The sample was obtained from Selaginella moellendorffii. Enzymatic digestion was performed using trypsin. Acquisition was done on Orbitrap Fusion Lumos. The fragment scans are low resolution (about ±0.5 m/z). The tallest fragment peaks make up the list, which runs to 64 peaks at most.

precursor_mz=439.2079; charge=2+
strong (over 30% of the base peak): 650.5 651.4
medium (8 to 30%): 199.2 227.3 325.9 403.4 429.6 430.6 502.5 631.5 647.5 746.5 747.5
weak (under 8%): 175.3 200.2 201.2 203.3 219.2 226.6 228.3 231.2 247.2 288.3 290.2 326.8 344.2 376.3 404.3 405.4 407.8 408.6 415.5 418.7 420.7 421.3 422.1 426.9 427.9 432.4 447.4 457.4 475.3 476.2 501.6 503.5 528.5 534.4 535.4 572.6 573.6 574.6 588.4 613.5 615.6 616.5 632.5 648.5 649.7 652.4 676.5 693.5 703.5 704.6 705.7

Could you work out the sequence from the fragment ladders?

The precursor ion at m/z 439.2079 carries charge 2+, so its neutral mass is 876.401 Da.

From a start of water plus a proton (19.018), the y ions read from the C-terminal end:
y2 290.2: +271.2 = a gap consistent with D + R
y3 403.4: +113.2 = L/I
y4 502.5: +99.1 = V
y5 631.5: +129.0 = E
y6 746.5: +115.0 = D
Spacing between the final y ion and MH+: 130.9 = M

From a start of one proton (1.007), the b ions read from the N-terminal end:
b2 247.2: +246.2 = a gap consistent with D + M, or F + V, or M(+15.99) + V
b3 376.3: +129.1 = E
b4 475.3: +99.0 = V
From the last b ion up to MH+ less water: 384.1 = residues not identified by this step

From these steps alone: MDEVL[271.2]. Any L could be I.

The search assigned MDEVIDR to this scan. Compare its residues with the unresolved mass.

271.2 = DR (calculated 271.128)
Whole peptide: calculated 876.401 Da, measured 876.401.

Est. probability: 99%
Assignments: 290.2 y_2 | 403.4 y_3 | 502.5 y_4 | 631.5 y_5 | 746.5 y_6 | 247.2 b_2 | 376.3 b_3 | 475.3 b_4 | 404.3 y_3 M+1 | 476.2 b_4 M+1 | 503.5 y_4 M+1 | 632.5 y_5 M+1 | 747.5 y_6 M+1